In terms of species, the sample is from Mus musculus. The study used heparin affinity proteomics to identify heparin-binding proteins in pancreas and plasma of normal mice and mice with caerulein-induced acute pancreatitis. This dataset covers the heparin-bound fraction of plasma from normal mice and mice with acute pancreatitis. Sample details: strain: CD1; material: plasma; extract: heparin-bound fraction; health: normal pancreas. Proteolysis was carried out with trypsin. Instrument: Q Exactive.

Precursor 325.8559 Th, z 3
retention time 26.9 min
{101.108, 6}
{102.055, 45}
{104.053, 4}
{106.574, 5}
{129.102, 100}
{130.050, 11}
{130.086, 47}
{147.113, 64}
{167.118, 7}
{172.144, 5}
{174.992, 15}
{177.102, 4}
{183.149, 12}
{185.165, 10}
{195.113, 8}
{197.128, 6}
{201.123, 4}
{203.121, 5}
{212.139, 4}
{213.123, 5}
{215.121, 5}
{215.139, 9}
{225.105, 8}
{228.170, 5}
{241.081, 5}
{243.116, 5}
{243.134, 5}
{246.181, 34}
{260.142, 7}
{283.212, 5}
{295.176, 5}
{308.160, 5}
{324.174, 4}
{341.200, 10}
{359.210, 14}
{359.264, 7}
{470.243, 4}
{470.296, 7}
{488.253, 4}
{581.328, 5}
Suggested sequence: KMVEEIVK, confident, 99%
Elemental formula: C43H78N10O13S | Calculated mass: 974.5471 Da | Precursor error: -1.2 ppm | Share of listed intensity explained: 73% | Cleavages seen: 6 of 7 | From protein: Fibrinogen gamma chain (Fgg, Q8VCM7) | Protein's organism: Mus musculus | Order not fixed by the main ion series: K1-M2
Interpreted peaks:
ion	m/z
y1	147.113
y2	246.181
y3	359.264
b2	260.142
b3	359.210
b4	488.253
y1-H2O	129.102
y1-NH3	130.086
y2-H2O	228.170
y4-H2O	470.296
b2-NH3	243.116
b3-H2O	341.200
b4-H2O	470.243
a1	101.108
EI-CO internal	215.139
EI internal	243.134
imm. E	102.055
imm. M	104.053